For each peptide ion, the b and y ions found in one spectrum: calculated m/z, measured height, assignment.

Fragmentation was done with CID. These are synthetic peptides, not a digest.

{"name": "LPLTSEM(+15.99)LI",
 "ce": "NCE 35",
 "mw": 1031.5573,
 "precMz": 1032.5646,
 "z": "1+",
 "data": [[324.2282, 13, "b3"], [392.2214, 44, "y3"], [425.2758, 63, "b4"], [512.3079, 57, "b5"], [521.2640, 21, "y4"], [608.2960, 33, "y5"], [641.3505, 213, "b6"], [709.3437, 199, "y6"], [788.3859, 555, "b7"], [822.4277, 65, "y7"], [901.4699, 999, "b8"], [919.4805, 241, "y8"]]}

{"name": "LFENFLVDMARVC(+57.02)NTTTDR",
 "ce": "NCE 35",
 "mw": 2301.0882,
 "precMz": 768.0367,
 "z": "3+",
 "data": [[261.1598, 85, "b2"], [290.1459, 6, "y2"], [297.1481, 5, "y5++"], [354.1696, 10, "y6++"], [390.2024, 53, "b3"], [391.1936, 37, "y3"], [434.1849, 19, "y7++"], [492.2412, 16, "y4"], [504.2453, 53, "b4"], [561.7697, 167, "y9++"], [593.2889, 36, "y5"], [597.2882, 148, "y10++"], [651.3137, 164, "b5"], [662.8085, 241, "y11++"], [668.8395, 63, "b11++"], [707.3318, 93, "y6"], [718.3738, 79, "b12++"], [720.3219, 632, "y12++"], [798.3891, 34, "b13++"], [826.3982, 999, "y14++"], [855.4105, 25, "b14++"], [863.4662, 58, "b7"], [867.3625, 106, "y7"], [899.9324, 415, "y15++"], [956.9539, 654, "y16++"], [966.4309, 69, "y8"], [978.4931, 52, "b8"], [1006.9821, 15, "b17++"], [1064.4955, 55, "b18++"], [1095.0093, 186, "y18++"], [1109.5336, 51, "b9"], [1122.5320, 3, "y9"], [1180.5707, 26, "b10"], [1193.5691, 7, "y10"], [1324.6096, 11, "y11"], [1336.6719, 9, "b11"], [1435.7402, 5, "b12"], [1439.6366, 2, "y12"], [1798.8574, 1, "y15"]]}

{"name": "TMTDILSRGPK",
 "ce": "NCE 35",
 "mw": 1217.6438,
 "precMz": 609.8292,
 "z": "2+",
 "data": [[233.0954, 192, "b2"], [244.1656, 54, "y2"], [301.1870, 136, "y3"], [329.2057, 24, "y6++"], [334.1431, 60, "b3"], [385.7478, 166, "y7++"], [443.2613, 89, "y8++"], [449.1701, 240, "b4"], [457.2881, 112, "y4"], [488.2500, 9, "b9++"], [493.7851, 999, "y9++"], [536.7764, 17, "b10++"], [544.3202, 634, "y5"], [559.3054, 276, "y10++"], [562.2542, 106, "b5"], [657.4042, 810, "y6"], [675.3382, 35, "b6"], [762.3702, 14, "b7"], [770.4883, 639, "y7"], [885.5153, 273, "y8"], [918.4713, 199, "b8"], [975.4928, 155, "b9"], [986.5629, 588, "y9"], [1072.5455, 14, "b10"], [1117.6034, 3, "y10"]]}

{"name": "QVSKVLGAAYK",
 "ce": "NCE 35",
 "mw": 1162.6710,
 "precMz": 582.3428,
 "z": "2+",
 "data": [[228.1343, 117, "b2"], [255.1396, 8, "y5++"], [271.6685, 39, "b5++"], [310.1761, 134, "y2"], [311.6816, 28, "y6++"], [315.1663, 45, "b3"], [356.7213, 18, "b7++"], [361.2158, 17, "y7++"], [381.2133, 59, "y3"], [392.2398, 5, "b8++"], [425.2633, 94, "y8++"], [443.2613, 173, "b4"], [452.2504, 61, "y4"], [468.7793, 198, "y9++"], [509.2718, 483, "y5"], [509.2900, 483, "b10++"], [518.3135, 302, "y10++"], [542.3297, 110, "b5"], [622.3559, 381, "y6"], [655.4138, 114, "b6"], [712.4352, 16, "b7"], [721.4243, 572, "y7"], [783.4723, 100, "b8"], [849.5193, 128, "y8"], [854.5094, 92, "b9"], [936.5513, 999, "y9"], [1017.5728, 209, "b10"], [1035.6198, 134, "y10"]]}

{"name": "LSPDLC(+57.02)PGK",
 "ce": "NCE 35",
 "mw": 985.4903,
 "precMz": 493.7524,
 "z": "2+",
 "data": [[147.1128, 1, "y1"], [201.1234, 58, "b2"], [204.1343, 1, "y2"], [231.1125, 1, "y4++"], [287.6545, 1, "y5++"], [298.1761, 1, "b3"], [301.1870, 16, "y3"], [345.1680, 2, "y6++"], [393.6944, 999, "y7++"], [413.2031, 4, "b4"], [437.2104, 18, "y8++"], [461.2177, 21, "y4"], [526.2871, 11, "b5"], [574.3018, 7, "y5"], [686.3178, 14, "b6"], [689.3287, 7, "y6"], [783.3705, 1, "b7"], [786.3815, 214, "y7"], [840.3920, 1, "b8"], [873.4135, 6, "y8"]]}

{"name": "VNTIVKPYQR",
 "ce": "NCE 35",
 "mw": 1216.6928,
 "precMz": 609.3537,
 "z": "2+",
 "data": [[175.1190, 11, "y1"], [214.1186, 87, "b2"], [303.1775, 12, "y2"], [315.1663, 202, "b3"], [328.2105, 2, "b6++"], [346.1979, 25, "y5++"], [428.2504, 154, "b4"], [452.2742, 115, "y7++"], [458.2686, 13, "b8++"], [466.2408, 30, "y3"], [502.7980, 601, "y8++"], [522.2979, 21, "b9++"], [527.3188, 87, "b5"], [559.8195, 279, "y9++"], [563.2936, 999, "y4"], [655.4138, 14, "b6"], [691.3886, 671, "y5"], [752.4665, 8, "b7"], [790.4570, 834, "y6"], [903.5411, 157, "y7"], [915.5298, 11, "b8"], [1004.5887, 112, "y8"], [1043.5884, 40, "b9"], [1118.6317, 3, "y9"]]}

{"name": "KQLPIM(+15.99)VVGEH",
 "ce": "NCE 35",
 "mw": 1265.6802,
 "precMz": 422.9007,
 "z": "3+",
 "data": [[129.0840, 20, "b2++"], [143.0633, 1, "y2++"], [156.0768, 68, "y1"], [171.5740, 7, "y3++"], [221.1082, 42, "y4++"], [234.1525, 15, "b4++"], [257.1608, 12, "b2"], [270.6425, 51, "y5++"], [285.1194, 13, "y2"], [290.6945, 33, "b5++"], [342.1408, 332, "y3"], [344.1602, 327, "y6++"], [364.2122, 999, "b6++"], [370.2449, 137, "b3"], [400.7022, 15, "y7++"], [413.7464, 152, "b7++"], [441.2092, 271, "y4"], [449.2286, 244, "y8++"], [463.2806, 231, "b8++"], [467.2976, 105, "b4"], [491.7914, 22, "b9++"], [505.7706, 71, "y9++"], [540.2776, 596, "y5"], [556.3126, 45, "b10++"], [580.3817, 219, "b5"], [687.3130, 133, "y6"], [727.4171, 102, "b6"], [800.3971, 1, "y7"], [826.4855, 48, "b7"], [897.4499, 2, "y8"], [925.5540, 1, "b8"], [982.5754, 1, "b9"], [1010.5339, 1, "y9"]]}

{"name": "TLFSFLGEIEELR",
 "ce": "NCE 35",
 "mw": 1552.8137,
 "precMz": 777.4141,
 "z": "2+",
 "data": [[288.2030, 61, "y2"], [362.2074, 21, "b3"], [417.2456, 110, "y3"], [423.2218, 13, "y7++"], [449.2395, 77, "b4"], [546.2882, 226, "y4"], [553.2980, 24, "y9++"], [596.3079, 76, "b5"], [659.3723, 88, "y5"], [670.3483, 290, "y11++"], [709.3920, 298, "b6"], [766.4134, 61, "b7"], [788.4149, 231, "y6"], [845.4363, 999, "y7"], [895.4560, 70, "b8"], [958.5204, 475, "y8"], [1008.5400, 190, "b9"], [1105.5887, 157, "y9"], [1137.5826, 133, "b10"], [1192.6208, 232, "y10"], [1266.6252, 62, "b11"], [1339.6892, 85, "y11"], [1379.7094, 45, "b12"]]}

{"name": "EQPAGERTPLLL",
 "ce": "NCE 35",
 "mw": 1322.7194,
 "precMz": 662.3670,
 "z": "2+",
 "data": [[245.1860, 80, "y2"], [258.1085, 108, "b2"], [355.1612, 41, "b3"], [358.2700, 3, "y3"], [421.2607, 1, "y7++"], [426.1983, 18, "b4"], [435.2092, 1, "b8++"], [449.7715, 1, "y8++"], [455.3228, 130, "y4"], [483.2198, 9, "b5"], [485.2900, 2, "y9++"], [533.8164, 999, "y10++"], [540.2776, 57, "b10++"], [556.3705, 42, "y5"], [596.8196, 545, "b11++"], [612.2624, 28, "b6"], [712.4716, 77, "y6"], [768.3635, 33, "b7"], [841.5142, 33, "y7"], [869.4112, 85, "b8"], [898.5356, 122, "y8"], [966.4639, 2, "b9"], [969.5728, 19, "y9"], [1066.6255, 539, "y10"], [1079.5480, 65, "b10"], [1192.6321, 5, "b11"], [1194.6841, 1, "y11"]]}